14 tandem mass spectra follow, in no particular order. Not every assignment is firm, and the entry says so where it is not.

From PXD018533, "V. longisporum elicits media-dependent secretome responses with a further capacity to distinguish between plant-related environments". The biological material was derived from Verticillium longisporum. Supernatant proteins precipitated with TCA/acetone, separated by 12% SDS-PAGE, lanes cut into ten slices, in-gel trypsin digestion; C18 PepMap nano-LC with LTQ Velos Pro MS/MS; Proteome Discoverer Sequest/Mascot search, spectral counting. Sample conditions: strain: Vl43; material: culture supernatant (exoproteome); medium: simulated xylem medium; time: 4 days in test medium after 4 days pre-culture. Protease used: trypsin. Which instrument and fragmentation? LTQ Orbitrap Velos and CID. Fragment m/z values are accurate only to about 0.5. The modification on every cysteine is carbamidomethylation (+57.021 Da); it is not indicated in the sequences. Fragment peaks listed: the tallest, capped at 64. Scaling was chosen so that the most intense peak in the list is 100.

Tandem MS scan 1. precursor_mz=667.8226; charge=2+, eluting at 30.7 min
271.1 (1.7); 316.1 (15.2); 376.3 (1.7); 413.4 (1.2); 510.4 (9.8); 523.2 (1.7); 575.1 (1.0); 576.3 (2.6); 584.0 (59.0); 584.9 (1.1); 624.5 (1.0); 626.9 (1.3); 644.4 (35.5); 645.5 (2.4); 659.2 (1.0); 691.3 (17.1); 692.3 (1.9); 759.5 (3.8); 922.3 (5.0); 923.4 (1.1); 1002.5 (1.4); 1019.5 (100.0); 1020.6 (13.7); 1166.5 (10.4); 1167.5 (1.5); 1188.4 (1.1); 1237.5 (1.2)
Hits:
#1 PAFPYDPNTNAK [0.99]
Modified residues: none
Share of listed intensity explained: 95%
Cleavages seen: 5 of 11
Neutral mass: 1333.631 Da
Order taken from the database: P1-A2, P7-K12
Fragment annotation: 644.4 is y6; 759.5 is y7; 922.3 is y8; 1019.5 is y9; 510.4 is y9^2+; 1166.5 is y10; 584.0 is y10^2+; 316.1 is b3; 576.3 is b5; 691.3 is b6; 645.5 is y6 isotope; 692.3 is b6 isotope; 923.4 is y8 isotope; 1020.6 is y9 isotope; 1167.5 is y10 isotope

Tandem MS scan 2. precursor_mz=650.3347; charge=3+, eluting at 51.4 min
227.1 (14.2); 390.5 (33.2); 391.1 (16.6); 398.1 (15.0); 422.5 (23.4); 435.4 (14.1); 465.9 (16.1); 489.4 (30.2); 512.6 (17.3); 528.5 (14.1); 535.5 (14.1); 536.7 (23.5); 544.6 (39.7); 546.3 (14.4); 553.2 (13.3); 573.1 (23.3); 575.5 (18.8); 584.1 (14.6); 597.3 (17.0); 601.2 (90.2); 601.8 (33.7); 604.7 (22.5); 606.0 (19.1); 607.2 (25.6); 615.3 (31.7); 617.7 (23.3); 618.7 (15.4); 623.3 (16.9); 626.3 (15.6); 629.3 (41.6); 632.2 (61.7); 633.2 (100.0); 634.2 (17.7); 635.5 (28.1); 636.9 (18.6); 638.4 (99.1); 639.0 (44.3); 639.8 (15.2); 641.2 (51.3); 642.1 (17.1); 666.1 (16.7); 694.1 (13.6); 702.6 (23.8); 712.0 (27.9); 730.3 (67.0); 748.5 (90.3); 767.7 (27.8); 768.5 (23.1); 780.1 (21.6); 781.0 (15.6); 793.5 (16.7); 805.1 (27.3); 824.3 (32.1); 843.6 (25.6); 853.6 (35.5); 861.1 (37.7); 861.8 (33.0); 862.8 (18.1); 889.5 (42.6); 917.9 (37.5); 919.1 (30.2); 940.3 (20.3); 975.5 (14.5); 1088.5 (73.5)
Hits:
#1 LINNYWNGLIDSGVNTR [0.99]
Modified residues: none
Share of listed intensity explained: 27%
Cleavages seen: 9 of 16
Neutral mass: 1947.982 Da
Order taken from the database: N4-G8, N15-R17
Fragment annotation: 390.5 is y3; 489.4 is y4; 546.3 is y5; 633.2 is y6; 748.5 is y7; 805.1 is y14^2+; 861.8 is y15^2+; 227.1 is b2; 975.5 is b8; 1088.5 is b9; 601.8 is b10^2+; 702.6 is b12^2+; 528.5 is y5-18; 634.2 is y6 isotope

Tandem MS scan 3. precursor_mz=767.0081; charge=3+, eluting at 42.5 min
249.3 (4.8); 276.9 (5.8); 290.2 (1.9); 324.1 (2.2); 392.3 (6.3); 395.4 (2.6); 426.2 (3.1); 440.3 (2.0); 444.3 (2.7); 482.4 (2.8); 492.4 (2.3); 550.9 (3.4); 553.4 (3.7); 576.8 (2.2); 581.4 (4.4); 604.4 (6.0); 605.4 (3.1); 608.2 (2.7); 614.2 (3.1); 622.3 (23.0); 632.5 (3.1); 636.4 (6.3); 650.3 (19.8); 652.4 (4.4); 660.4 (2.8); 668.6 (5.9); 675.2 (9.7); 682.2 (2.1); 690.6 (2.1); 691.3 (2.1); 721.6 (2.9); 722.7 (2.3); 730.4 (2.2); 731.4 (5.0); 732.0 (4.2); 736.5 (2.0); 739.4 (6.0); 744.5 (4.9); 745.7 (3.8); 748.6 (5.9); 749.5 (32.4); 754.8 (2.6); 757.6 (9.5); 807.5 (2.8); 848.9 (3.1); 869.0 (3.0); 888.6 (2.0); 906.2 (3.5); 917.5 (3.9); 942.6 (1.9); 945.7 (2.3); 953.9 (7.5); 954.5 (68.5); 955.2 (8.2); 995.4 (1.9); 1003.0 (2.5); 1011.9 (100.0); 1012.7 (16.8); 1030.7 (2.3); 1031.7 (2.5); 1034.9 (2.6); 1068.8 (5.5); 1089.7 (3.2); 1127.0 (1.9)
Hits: unknown
Neutral mass: 2298.002 Da

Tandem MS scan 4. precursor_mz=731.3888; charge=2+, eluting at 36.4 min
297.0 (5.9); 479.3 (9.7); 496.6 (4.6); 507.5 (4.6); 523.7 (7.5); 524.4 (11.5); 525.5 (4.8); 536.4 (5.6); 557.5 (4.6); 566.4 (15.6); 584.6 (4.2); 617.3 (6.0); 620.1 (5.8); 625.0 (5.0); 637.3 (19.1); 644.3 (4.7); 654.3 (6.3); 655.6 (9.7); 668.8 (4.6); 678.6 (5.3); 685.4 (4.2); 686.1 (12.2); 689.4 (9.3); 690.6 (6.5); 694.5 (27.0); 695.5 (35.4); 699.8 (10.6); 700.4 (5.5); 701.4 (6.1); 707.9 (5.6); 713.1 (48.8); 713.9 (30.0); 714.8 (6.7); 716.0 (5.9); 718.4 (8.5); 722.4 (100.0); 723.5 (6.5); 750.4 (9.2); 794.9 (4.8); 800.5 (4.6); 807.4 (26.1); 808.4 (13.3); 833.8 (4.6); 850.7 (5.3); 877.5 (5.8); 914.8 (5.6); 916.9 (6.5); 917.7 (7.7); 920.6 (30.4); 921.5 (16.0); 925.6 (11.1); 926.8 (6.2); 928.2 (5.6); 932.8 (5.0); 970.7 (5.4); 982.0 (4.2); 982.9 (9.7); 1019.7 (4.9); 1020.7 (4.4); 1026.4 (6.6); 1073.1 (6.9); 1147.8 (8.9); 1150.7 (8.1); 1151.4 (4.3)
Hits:
#1 QNAQVLIQ(deam)SNAFK [0.30]
#2 Q(deam)NAQVLIQSNAFK [0.25]
#3 QNAQ(deam)VLIQSNAFK [0.10]
#4 QN(deam)AQVLIQSNAFK [0.10]
#5 anything else [0.25]
Neutral mass: 1460.763 Da
Fragment annotation for the first candidate: 479.3 is y4; 566.4 is y5; 695.5 is y6; 808.4 is y7; 921.5 is y8; 654.3 is b6; 637.3 is b6-17; 750.4 is b7-17; 1150.7 is b11-18; 722.4 is p-18^2+

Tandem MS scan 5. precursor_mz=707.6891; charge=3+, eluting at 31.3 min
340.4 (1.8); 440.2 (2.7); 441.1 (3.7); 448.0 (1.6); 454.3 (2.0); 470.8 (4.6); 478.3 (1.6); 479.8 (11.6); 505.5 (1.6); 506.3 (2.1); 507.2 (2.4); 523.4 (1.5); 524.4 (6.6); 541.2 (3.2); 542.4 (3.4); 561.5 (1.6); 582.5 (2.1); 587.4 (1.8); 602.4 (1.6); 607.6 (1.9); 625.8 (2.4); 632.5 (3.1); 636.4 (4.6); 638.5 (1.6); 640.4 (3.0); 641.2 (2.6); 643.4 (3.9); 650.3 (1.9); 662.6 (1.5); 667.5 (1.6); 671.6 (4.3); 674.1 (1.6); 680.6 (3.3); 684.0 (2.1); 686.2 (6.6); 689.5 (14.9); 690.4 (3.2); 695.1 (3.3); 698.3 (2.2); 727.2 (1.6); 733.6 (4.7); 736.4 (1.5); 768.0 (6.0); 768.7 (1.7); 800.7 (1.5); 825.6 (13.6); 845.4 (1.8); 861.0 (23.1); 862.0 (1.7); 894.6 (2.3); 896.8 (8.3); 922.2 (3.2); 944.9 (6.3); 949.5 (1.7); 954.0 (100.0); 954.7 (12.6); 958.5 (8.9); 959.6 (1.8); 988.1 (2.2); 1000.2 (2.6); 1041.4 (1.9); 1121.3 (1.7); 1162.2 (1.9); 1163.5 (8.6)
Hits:
#1 TLN(deam)AADVGEKYPQTPM(ox)QIK [0.80]
#2 TLN(deam)AADVGEKYP(ox)QTPMQIK [0.05]
#3 anything else [0.15]
Neutral mass: 2120.045 Da
Fragment annotation for the first candidate: 958.5 is y8; 479.8 is y8^2+; 689.5 is y11^2+; 768.0 is y13^2+; 825.6 is y14^2+; 861.0 is y15^2+; 896.8 is y16^2+; 954.0 is y17^2+; 686.2 is b7; 1000.2 is b10; 1163.5 is b11; 582.5 is b11^2+; 988.1 is b18^2+; 959.6 is y8 isotope

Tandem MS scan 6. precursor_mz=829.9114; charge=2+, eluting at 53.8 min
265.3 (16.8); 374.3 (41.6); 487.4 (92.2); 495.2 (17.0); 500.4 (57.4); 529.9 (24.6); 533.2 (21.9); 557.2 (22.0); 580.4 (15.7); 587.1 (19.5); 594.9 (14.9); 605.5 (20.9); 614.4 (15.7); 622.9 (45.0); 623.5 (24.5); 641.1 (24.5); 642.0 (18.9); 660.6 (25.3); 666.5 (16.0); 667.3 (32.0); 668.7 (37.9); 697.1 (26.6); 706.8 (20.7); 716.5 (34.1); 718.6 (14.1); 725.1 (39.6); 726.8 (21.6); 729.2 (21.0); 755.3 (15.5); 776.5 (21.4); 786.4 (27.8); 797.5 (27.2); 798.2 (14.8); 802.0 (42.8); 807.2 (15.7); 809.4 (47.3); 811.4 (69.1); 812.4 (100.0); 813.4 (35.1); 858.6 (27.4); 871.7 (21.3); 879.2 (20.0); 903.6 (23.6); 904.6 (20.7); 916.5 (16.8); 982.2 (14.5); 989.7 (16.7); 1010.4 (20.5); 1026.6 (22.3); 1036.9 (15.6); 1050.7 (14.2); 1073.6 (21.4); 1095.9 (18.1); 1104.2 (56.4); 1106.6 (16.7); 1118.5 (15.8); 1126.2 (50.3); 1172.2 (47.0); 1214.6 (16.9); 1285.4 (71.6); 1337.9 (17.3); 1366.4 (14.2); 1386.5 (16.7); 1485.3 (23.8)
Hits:
#1 Q(-nh3)VFGPEDGPYVLQAR [0.65]
#2 anything else [0.35]
Neutral mass: 1657.808 Da
Fragment annotation: 374.3 is y3; 487.4 is y4; 903.6 is y8; 622.9 is y11^2+; 725.1 is y13^2+; 641.1 is b6; 1073.6 is b10; 1172.2 is b11; 1285.4 is b12; 495.2 is b5-17

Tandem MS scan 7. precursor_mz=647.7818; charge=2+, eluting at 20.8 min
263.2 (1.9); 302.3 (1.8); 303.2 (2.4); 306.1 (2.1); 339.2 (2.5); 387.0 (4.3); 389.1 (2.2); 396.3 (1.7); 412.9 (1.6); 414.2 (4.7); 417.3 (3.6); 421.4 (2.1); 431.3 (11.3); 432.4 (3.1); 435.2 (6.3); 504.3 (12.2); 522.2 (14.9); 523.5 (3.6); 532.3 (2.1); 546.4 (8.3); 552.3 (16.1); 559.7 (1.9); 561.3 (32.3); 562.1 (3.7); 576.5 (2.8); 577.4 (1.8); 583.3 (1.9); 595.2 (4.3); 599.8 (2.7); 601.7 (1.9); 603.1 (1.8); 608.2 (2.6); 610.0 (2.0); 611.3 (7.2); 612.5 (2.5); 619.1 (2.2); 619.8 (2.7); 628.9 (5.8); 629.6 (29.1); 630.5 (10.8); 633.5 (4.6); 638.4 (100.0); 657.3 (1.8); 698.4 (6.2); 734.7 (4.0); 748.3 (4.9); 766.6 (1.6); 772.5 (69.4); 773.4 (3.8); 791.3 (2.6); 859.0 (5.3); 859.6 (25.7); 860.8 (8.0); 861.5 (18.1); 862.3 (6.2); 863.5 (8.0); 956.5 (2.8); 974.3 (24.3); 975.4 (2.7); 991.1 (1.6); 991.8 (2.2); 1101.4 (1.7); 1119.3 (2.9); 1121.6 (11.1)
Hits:
#1 ATFDSPEDQQR isolated at M+1 [0.90]
Modified residues: none
Share of listed intensity explained: 67%
Cleavages seen: 6 of 10
Neutral mass: 1293.549 Da (M+1 peak)
Order taken from the database: A1-T2, F3-D4, P6-E7, Q10-R11
Fragment annotation: 303.2 is y2; 431.3 is y3; 546.4 is y4; 772.5 is y6; 387.0 is y6^2+; 859.6 is y7; 1121.6 is y9; 561.3 is y9^2+; 435.2 is b4; 522.2 is b5; 748.3 is b7; 863.5 is b8; 956.5 is y8-18; 552.3 is y9-18^2+; 417.3 is b4-18; 504.3 is b5-18; 974.3 is y8 or b9-17; 638.4 is p-18^2+; 432.4 is y3 isotope; 773.4 is y6 isotope

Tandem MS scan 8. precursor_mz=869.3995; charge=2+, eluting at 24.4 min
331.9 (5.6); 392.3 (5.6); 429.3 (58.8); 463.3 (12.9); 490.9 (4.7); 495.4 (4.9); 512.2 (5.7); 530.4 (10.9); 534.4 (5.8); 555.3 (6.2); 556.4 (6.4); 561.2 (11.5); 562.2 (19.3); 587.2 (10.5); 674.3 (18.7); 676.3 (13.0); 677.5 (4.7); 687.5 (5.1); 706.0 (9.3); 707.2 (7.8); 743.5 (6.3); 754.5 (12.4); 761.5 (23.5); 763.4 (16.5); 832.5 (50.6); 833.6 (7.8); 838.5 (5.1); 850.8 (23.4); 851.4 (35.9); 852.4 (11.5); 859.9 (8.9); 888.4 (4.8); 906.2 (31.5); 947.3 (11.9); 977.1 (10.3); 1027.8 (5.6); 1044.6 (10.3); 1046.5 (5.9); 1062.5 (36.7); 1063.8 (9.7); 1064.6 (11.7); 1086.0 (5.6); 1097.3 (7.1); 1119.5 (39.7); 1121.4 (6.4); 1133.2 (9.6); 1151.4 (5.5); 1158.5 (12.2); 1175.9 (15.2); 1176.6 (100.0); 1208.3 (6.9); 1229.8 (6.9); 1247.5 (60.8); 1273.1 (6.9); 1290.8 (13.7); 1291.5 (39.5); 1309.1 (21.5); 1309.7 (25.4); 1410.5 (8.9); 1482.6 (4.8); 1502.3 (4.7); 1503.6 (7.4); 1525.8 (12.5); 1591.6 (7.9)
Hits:
#1 IVDYAGGN(deam)DASSGTPNAK [0.98]
Modified residues: deamidation on N8
Share of listed intensity explained: 72%
Cleavages seen: 14 of 17
Neutral mass: 1736.784 Da
Order taken from the database: I1-V2, P15-A17
Fragment annotation: 429.3 is y4; 530.4 is y5; 587.2 is y6; 674.3 is y7; 761.5 is y8; 832.5 is y9; 947.3 is y10; 1062.5 is y11; 1119.5 is y12; 1176.6 is y13; 1247.5 is y14; 1410.5 is y15; 706.0 is y15^2+; 1525.8 is y16; 562.2 is b5; 676.3 is b7; 906.2 is b9; 1064.6 is b11; 1151.4 is b12; 1309.7 is b14; 1591.6 is b17; 512.2 is y5-18; 743.5 is y8-18; 1044.6 is y11-18; 1158.5 is y13-18; 754.5 is y16-18^2+; 888.4 is b9-18; 1046.5 is b11-18; 1291.5 is b14-18; 1503.6 is b16-17; 463.3 is a4; 534.4 is a5; 763.4 is a8 or y16^2+; 677.5 is b7 isotope; 833.6 is y9 isotope

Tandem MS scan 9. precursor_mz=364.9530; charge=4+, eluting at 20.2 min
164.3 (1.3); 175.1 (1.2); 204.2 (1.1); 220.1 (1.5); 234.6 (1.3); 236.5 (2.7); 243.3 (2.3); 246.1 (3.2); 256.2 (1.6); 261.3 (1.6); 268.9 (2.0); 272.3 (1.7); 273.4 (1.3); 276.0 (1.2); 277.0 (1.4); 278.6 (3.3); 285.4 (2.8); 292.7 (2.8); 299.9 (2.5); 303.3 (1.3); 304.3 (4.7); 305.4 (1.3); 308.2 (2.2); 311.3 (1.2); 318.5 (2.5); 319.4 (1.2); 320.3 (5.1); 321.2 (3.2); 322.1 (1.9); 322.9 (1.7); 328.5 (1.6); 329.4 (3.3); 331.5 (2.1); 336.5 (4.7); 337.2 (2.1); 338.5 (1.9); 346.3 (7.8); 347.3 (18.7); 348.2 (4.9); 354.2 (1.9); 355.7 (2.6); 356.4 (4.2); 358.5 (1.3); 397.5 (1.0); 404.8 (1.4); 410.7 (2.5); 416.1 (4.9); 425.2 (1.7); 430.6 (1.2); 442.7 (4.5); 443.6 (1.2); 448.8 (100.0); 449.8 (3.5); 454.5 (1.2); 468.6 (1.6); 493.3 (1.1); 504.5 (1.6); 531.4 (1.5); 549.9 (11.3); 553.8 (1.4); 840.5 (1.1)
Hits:
#1 GRPPKAKN(deam)ASTSNK [0.50]
#2 GRPPKAKNASTSN(deam)K [0.20]
#3 anything else [0.30]
Neutral mass: 1455.783 Da
Fragment annotation for the first candidate: no ion series assigned

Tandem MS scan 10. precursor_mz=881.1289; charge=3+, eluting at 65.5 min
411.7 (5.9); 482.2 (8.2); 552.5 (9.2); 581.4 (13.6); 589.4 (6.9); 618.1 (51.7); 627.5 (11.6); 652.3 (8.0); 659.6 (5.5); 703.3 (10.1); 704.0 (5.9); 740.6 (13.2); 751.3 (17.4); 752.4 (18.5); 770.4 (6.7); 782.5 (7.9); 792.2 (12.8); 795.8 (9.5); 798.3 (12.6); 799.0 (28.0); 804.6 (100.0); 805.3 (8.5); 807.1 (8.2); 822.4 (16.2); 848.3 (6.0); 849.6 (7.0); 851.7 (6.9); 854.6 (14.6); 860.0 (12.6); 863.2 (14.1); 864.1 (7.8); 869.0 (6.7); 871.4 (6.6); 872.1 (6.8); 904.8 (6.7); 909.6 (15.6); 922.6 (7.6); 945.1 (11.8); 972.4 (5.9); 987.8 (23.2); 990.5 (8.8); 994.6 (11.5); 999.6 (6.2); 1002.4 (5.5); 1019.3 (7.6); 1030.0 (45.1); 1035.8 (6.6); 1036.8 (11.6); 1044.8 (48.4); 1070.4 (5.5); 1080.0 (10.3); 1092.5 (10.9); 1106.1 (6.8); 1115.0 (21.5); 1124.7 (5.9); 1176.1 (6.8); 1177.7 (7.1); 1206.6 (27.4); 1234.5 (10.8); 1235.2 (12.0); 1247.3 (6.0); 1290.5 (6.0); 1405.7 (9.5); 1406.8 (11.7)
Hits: unknown
Neutral mass: 2640.365 Da

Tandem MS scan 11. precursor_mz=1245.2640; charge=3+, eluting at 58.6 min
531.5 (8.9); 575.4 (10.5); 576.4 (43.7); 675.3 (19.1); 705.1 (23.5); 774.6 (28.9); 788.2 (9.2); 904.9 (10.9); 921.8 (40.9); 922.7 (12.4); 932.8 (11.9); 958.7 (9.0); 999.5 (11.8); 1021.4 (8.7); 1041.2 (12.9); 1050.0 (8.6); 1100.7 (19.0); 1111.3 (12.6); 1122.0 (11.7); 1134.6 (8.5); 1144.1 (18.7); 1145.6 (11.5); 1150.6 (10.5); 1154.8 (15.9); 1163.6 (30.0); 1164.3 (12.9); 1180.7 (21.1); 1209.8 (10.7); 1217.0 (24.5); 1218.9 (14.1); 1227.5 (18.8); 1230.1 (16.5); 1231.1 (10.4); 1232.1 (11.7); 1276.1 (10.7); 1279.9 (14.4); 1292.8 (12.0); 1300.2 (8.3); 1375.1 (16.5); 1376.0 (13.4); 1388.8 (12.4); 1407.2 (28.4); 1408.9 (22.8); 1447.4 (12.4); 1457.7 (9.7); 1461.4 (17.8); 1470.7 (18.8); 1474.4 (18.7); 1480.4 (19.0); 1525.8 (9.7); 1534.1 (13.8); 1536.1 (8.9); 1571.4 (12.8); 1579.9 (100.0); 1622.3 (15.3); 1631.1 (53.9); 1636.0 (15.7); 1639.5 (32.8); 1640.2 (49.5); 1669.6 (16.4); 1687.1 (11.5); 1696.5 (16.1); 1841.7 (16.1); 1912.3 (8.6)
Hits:
#1 NDILPLEYPYGTASTTGGSTSTVEGSDVFVVN(deam)GQTR [0.70]
#2 NDILPLEYPYGTASTTGGSTSTVEGSDVFVVNGQ(deam)TR [0.15]
#3 anything else [0.15]
Neutral mass: 3732.770 Da
Fragment annotation for the first candidate: 576.4 is y5; 774.6 is y7; 921.8 is y8; 1279.9 is y12; 1408.9 is y13; 705.1 is y13^2+; 999.5 is y20^2+; 1050.0 is y21^2+; 1100.7 is y22^2+; 1144.1 is y23^2+; 1230.1 is y25^2+; 1388.8 is y28^2+; 1470.7 is y29^2+; 1640.2 is y32^2+; 1696.5 is y33^2+; 958.7 is b8; 1636.0 is b15; 1163.6 is b23^2+; 1300.2 is b26^2+; 1407.2 is b28^2+; 1579.9 is b31^2+; 1041.2 is y21-18^2+; 1461.4 is y29-18^2+; 1525.8 is y30-18^2+; 1631.1 is y32-18^2+; 1154.8 is b23-18^2+; 922.7 is y8 isotope

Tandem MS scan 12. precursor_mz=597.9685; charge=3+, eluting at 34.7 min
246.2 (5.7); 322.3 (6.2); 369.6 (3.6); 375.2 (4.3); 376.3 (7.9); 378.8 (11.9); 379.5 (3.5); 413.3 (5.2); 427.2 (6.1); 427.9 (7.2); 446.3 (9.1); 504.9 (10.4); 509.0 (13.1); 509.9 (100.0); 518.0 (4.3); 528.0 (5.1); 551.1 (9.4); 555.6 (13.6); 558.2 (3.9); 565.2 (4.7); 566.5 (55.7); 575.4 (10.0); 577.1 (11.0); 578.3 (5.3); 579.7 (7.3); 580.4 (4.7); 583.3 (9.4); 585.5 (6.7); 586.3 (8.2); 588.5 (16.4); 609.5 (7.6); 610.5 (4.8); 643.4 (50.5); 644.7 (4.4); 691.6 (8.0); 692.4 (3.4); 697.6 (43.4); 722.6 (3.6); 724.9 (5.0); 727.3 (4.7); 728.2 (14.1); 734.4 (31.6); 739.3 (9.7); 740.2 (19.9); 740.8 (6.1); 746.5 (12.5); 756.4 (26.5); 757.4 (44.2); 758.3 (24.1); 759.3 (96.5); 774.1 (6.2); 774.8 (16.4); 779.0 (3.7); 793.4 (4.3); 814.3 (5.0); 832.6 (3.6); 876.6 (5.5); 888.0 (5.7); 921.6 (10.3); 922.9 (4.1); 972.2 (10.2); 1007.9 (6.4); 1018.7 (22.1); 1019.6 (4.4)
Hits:
#1 QDSKPAFPYDPNTIAK [0.90]
Modified residues: none
Share of listed intensity explained: 42%
Cleavages seen: 6 of 15
Neutral mass: 1790.884 Da
Order taken from the database: D2-A6, P11-K16
Fragment annotation: 643.4 is y6; 921.6 is y8; 1018.7 is y9; 509.9 is y9^2+; 583.3 is y10^2+; 832.6 is y15^2+; 555.6 is y15^3+; 518.0 is b9^2+; 575.4 is b10^2+; 756.4 is b7-18; 757.4 is b7-17; 509.0 is b9-18^2+; 566.5 is b10-18^2+; 746.5 is a7; 1019.6 is y9 isotope

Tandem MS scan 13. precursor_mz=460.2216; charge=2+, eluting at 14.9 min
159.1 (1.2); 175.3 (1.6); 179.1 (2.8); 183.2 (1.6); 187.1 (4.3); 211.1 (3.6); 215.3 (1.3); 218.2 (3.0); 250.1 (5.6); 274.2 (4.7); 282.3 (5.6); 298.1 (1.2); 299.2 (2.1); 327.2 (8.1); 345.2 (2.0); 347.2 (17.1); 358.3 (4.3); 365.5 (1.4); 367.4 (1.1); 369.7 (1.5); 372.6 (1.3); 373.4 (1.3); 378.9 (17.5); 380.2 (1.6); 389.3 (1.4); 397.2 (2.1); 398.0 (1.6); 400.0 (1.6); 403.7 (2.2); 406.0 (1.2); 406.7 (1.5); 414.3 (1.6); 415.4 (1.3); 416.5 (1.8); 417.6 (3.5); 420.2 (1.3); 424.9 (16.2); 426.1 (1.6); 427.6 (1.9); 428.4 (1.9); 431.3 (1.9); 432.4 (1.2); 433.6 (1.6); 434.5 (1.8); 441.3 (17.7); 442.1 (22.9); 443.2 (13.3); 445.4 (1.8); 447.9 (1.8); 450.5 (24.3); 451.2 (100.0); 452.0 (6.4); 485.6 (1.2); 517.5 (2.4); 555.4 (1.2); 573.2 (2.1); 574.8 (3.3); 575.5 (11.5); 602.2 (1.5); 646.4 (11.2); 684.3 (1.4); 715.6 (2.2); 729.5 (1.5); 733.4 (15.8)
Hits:
#1 ADSADIQ(deam)AK [0.98]
Modified residues: deamidation on Q7
Share of listed intensity explained: 58%
Cleavages seen: 6 of 8
Neutral mass: 918.429 Da
Order taken from the database: D5-I6, A8-K9
Fragment annotation: 218.2 is y2; 347.2 is y3; 575.5 is y5; 646.4 is y6; 733.4 is y7; 424.9 is y8^2+; 187.1 is b2; 274.2 is b3; 345.2 is b4; 573.2 is b6; 715.6 is y7-18; 358.3 is y7-18^2+; 327.2 is b4-18; 442.1 is b5-18; 451.2 is p-18^2+

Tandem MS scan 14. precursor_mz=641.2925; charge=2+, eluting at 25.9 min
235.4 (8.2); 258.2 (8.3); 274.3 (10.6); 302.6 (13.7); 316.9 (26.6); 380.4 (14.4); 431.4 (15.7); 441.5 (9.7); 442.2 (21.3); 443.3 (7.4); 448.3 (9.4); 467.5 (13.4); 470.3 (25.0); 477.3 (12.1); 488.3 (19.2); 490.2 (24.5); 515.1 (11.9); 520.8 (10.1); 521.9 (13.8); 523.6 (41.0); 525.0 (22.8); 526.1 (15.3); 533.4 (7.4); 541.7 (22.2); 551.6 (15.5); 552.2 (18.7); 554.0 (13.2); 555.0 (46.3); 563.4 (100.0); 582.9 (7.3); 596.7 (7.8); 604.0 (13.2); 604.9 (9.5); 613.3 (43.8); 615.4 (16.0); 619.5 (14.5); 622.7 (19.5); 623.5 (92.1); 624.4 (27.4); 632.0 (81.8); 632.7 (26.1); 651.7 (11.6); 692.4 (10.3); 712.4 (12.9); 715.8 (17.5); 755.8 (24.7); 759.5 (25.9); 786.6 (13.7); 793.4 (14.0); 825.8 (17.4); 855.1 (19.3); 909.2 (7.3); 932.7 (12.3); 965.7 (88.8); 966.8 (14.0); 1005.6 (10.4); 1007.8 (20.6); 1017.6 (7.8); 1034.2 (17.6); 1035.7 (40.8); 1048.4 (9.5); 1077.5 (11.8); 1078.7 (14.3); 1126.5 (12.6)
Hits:
#1 GVCPDQ(deam)TTFAGK [0.90]
Modified residues: deamidation on Q6
Share of listed intensity explained: 28%
Cleavages seen: 5 of 11
Neutral mass: 1280.570 Da
Order taken from the database: G1-V2, P4-T7, T8-F9, G11-K12
Fragment annotation: 523.6 is y5; 965.7 is y9; 563.4 is y10^2+; 759.5 is b7; 1007.8 is b9; 1078.7 is b10; 632.0 is p-18^2+; 966.8 is y9 isotope